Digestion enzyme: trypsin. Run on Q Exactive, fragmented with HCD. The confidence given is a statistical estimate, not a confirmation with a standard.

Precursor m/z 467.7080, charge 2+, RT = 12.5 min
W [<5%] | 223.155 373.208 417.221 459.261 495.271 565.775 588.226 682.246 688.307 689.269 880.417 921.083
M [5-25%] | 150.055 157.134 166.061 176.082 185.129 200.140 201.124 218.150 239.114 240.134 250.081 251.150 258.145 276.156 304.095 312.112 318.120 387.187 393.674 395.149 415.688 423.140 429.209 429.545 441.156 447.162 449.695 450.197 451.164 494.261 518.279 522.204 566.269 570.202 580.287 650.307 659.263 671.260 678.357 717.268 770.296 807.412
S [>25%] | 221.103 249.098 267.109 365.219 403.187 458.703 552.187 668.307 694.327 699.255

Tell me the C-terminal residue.
Lysine [K].

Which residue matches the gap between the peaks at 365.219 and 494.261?
Delta = 129.042; match: glutamate (E) (residue mass 129.043).

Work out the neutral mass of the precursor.
Neutral mass: 933.401 Da; formula: (m/z − 1.00728) × 2.

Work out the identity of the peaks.
218.150,y2
365.219,y3
494.261,y4
668.307,y5
403.187,y6²⁺
267.109,b2
441.156,b3
570.202,b4
717.268,b5
200.140,y2-H2O
201.124,y2-NH3
249.098,b2-H2O
552.187,b4-H2O
699.255,b5-H2O
770.296,b6-H2O
239.114,a2
689.269,a5
458.703,p-H2O²⁺
304.095,int(C[+71.0371]E)
312.112,int(HC[+71.0371])
451.164,int(C[+71.0371]EF)
522.204,int(C[+71.0371]EFA)
588.226,int(HC[+71.0371]EF)

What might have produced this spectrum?
EHC[+71.0371]EFAK [90%]

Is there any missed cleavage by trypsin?
No missed sites.

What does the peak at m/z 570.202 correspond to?
Ion b4 is the peak at m/z 570.202: the first 4 residues (EHCE), charge 1+.

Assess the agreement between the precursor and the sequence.
Against the calculated m/z of 467.7080, the error is 0.0 ppm.